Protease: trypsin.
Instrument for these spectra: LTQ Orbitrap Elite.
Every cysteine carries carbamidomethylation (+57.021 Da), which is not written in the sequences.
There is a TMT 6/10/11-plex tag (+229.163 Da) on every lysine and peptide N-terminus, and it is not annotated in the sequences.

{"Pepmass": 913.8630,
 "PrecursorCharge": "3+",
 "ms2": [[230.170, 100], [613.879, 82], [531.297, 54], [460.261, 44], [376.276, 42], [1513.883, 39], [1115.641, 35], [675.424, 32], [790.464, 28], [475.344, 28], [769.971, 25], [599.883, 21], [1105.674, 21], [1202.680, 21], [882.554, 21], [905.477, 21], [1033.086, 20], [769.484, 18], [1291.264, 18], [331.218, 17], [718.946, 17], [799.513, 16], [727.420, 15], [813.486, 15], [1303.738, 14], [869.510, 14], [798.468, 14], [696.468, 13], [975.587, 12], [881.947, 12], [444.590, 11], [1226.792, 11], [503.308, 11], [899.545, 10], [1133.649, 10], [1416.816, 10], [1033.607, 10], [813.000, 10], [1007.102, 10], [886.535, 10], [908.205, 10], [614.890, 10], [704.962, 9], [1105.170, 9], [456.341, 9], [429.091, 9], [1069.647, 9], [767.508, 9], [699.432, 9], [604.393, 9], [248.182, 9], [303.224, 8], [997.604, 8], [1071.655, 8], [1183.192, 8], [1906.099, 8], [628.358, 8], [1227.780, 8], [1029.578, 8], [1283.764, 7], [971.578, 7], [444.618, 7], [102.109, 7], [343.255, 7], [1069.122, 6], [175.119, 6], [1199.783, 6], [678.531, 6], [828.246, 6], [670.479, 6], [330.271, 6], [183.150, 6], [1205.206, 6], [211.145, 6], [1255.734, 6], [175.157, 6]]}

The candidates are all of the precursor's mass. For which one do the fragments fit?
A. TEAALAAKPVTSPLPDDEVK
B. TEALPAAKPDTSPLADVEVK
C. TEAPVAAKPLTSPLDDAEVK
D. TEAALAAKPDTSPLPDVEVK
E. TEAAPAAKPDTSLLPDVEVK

Answer C: TEAPVAAKPLTSPLDDAEVK.

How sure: firm
Labelled peaks:
| m/z | ion |
|---|---|
| 183.150 | int PL-CO |
| 211.145 | int PL |
| 230.170 | tag ion |
| 303.224 | a1 |
| 331.218 | b1 |
| 376.276 | y1 |
| 460.261 | b2 |
| 475.344 | y2 |
| 503.308 | a3 |
| 531.297 | b3 |
| 604.393 | y3 |
| 613.879 | b8++ |
| 628.358 | b4 |
| 675.424 | y4 |
| 718.946 | b10++ |
| 727.420 | b5 |
| 769.484 | b11++ |
| 790.464 | y5 |
| 798.468 | b6 |
| 813.000 | b12++ |
| 905.477 | y6 |
| 908.205 | precursor-NH3+++ |
| 971.578 | y14++ |
| 975.587 | b15++ |
| 1007.102 | y15++ |
| 1033.086 | b16++ |
| 1205.206 | y19++ |